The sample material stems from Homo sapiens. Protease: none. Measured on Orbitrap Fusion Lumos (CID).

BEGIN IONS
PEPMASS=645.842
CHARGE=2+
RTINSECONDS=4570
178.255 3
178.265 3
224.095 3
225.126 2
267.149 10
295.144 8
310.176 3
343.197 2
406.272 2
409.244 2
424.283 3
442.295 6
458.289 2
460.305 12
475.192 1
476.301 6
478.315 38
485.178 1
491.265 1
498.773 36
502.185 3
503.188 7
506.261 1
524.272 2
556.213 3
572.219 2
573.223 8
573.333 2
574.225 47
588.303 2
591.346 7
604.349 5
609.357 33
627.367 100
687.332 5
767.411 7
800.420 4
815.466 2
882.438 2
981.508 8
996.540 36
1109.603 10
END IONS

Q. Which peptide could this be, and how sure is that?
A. FFPVIYDVKY, 0.99

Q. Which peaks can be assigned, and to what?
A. 996.54 is y8 | 498.77 is y8^2+ | 1109.60 is b9 | 267.15 is a2 | 981.51 is b8 | 295.14 is b2 | 767.41 is b6 | 687.33 is y5 | 604.35 is b5 | 800.42 is y6 | 310.18 is y2 | 409.24 is y3 | 882.44 is b7 | 588.30 is PVIYD internal | 524.27 is y4 | 343.20 is DVK internal | 506.26 is y4-H2O | 491.27 is b4

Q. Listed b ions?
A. b2, b4, b5, b6, b7, b8 and b9.

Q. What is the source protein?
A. CCR4-NOT transcription complex subunit 7 (CNOT7, Q9UIV1), residues 188 to 197.

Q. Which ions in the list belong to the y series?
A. y2, y3, y4, y5, y6 and y8.

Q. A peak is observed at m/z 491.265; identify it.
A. The annotation at m/z 491.265 is b4, which stands for the first 4 residues (FFPV), charge 1+.